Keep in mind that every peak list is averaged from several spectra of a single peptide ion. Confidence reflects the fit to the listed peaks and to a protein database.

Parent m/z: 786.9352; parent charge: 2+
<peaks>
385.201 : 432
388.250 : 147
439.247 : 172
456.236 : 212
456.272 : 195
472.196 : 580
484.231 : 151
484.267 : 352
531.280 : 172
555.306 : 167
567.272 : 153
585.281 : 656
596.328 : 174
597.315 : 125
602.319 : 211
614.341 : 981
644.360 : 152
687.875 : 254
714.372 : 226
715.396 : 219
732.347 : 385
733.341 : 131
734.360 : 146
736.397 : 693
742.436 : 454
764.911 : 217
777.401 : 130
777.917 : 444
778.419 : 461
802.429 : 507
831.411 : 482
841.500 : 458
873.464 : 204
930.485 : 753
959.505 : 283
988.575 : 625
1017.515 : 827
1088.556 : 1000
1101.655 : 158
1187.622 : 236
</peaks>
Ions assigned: 388.250 y3, 472.196 b5, 484.231 int(PSGEI), 567.272 b6-H2O, 585.281 b6, 596.328 y5-H2O, 597.315 y5-NH3, 614.341 y5, 644.360 y11 2+, 687.875 y12 2+, 732.347 b7, 733.341 b7 13C, 736.397 y13 2+, 742.436 y6, 777.917 precursor-H2O 2+, 778.419 precursor-NH3 2+, 831.411 b8, 841.500 y7, 959.505 b9, 988.575 y8, 1101.655 y9
Match: TPSGEIFVKPELQK
Conf.: 99%
Mods: none
Calculated mass: 1571.8559 Da
Backbone bonds with an ion: 9 of 13
Stretches of unproven order: G4-E5, P10-E11, L12-K14

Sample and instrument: Sampled organism(s): Zea mays. Frag. method: CID.